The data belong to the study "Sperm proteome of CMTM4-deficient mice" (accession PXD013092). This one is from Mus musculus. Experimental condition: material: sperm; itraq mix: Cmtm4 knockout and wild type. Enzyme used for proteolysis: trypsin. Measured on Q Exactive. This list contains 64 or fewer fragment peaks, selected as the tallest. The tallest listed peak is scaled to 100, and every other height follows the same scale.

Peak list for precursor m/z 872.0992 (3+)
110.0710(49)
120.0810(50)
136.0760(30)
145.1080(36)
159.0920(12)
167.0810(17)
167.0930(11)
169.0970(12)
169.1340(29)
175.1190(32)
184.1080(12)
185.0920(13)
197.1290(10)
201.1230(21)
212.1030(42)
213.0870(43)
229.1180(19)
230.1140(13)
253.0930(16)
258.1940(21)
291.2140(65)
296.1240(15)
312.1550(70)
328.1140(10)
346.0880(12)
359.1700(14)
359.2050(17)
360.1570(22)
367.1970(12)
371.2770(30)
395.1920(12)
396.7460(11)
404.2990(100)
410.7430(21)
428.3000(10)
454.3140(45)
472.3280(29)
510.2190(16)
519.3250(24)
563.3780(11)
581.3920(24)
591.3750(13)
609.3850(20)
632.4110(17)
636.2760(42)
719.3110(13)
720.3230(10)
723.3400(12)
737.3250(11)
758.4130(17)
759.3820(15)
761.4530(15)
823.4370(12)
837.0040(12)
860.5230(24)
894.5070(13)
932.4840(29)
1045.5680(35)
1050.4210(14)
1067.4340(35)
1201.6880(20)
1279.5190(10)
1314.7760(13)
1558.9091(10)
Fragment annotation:
| m/z | ion |
|---|---|
| 291.2140 | y1+ |
| 404.2990 | y2+ |
| 519.3250 | y3+ |
| 632.4110 | y4+ |
| 761.4530 | y5+ |
| 860.5230 | y6+ |
| 636.2760 | b4+ |
| 737.3250 | b5+ |
| 1067.4340 | b8+ |
| 1279.5190 | b10+ |
| 823.4370 | y13-NH3++ |
| 719.3110 | b5-H2O+ |
| 1050.4210 | b8-NH3+ |
| 328.1140 | DPD internal |
| 360.1570 | PDF internal |
| 120.0810 | imm. F |
| 145.1080 | intact tag |
Candidates, best first:
1. [iTRAQ4plex]-DFNDTSQDPDFTQVVELDLK[iTRAQ4plex] | 0.99
Mods: an iTRAQ 4-plex tag on the N-terminus and an iTRAQ 4-plex tag on K20
Chemical formula: C109[13C]6H176N26[15N]2O41
Calculated mass: 2613.2690 Da
Precursor mass error: +2.6 ppm
Matched intensity: 34%
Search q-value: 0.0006
Source protein: Cytoplasmic aconitate hydratase (Aco1, P28271)
Position in protein: 345-364
Species: Mus musculus
Order not fixed by the main ion series: D1-D4, S6-D8, P9-D10, F11-V14